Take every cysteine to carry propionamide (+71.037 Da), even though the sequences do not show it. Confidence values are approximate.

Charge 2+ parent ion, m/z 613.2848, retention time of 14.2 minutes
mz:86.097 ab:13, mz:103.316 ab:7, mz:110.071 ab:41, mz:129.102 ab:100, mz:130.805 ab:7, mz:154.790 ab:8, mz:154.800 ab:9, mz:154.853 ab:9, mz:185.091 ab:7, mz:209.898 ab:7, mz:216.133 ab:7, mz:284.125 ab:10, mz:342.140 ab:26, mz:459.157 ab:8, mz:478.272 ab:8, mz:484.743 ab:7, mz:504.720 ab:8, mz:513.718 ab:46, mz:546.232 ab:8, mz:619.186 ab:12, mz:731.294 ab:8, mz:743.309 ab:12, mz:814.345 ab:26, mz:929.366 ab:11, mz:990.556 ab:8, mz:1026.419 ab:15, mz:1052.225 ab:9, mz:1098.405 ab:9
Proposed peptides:
* KAPDAGGCLHAD | 0.90
Molecular formula: C50H80N16O18S | Matched intensity: 47% | Source protein: Fibrinogen beta chain (FGB, P02675) | Neutral mass: 1224.555 Da | Peptide ends: one end was not made by the enzyme
Peak assignments: 86.097 imm(L/I); 110.071 imm(H); 284.125 int APD; 342.140 y3; 504.720 y10-H2O²⁺; 513.718 y10²⁺; 743.309 y7; 814.345 y8; 929.366 y9; 1026.419 y10

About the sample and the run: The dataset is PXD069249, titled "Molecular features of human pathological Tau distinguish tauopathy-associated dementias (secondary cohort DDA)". The sample analysed here came from Homo sapiens. Experimental condition: material: brain tissue, Brodmann area 39; extract: sarkosyl-insoluble fraction; clinical group: progressive supranuclear palsy. Proteins were proteolysed with trypsin. Measured on Q Exactive HF (HCD).